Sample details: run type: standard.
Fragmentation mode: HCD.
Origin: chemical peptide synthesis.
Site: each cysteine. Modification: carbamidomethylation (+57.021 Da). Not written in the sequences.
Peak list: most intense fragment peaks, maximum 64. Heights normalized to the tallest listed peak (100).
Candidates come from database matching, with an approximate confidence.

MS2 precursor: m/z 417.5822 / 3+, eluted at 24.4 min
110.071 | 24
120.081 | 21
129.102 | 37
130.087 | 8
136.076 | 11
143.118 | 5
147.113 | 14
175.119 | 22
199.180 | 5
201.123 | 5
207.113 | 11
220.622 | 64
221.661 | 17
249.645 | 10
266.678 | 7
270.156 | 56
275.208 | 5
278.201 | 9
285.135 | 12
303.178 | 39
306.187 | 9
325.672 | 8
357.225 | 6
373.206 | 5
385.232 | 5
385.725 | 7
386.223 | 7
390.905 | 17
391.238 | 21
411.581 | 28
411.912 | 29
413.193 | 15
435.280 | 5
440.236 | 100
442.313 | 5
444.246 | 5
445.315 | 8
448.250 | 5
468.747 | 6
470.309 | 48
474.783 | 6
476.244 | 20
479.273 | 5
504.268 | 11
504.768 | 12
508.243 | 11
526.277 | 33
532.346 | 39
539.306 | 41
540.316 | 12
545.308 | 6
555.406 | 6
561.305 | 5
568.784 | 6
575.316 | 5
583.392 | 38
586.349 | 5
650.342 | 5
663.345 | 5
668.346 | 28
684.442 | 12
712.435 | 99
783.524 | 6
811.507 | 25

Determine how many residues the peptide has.
10 residues in total.

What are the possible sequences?
LRSILEVHQR (99%)

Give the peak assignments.
110.071 [Imm-H]; 175.119 [y1+]; 201.123 [internal-SI]; 220.622 [y3++]; 270.156 [y4++]; 303.178 [y2+]; 325.672 [y5-H2O++]; 357.225 [b3+]; 411.581 [prec-H2O+++]; 411.912 [prec-H2O+++ iso1]; 440.236 [y3+]; 442.313 [a4+]; 470.309 [b4+]; 474.783 [b8++]; 539.306 [y4+]; 583.392 [b5+]; 650.342 [y5-H2O+]; 668.346 [y5+]; 684.442 [a6+]; 712.435 [b6+]; 811.507 [b7+]

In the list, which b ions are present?
b3, b4, b5, b6, b7 and b8.

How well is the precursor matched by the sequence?
Error -0.6 ppm vs. calculated m/z 417.5824.

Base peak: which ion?
The peak at m/z 440.236 is y3+: the last 3 residues (HQR), charge 1+.

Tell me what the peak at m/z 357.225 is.
At m/z 357.225 the ion is b3+, which denotes the first 3 residues (LRS), charge 1+.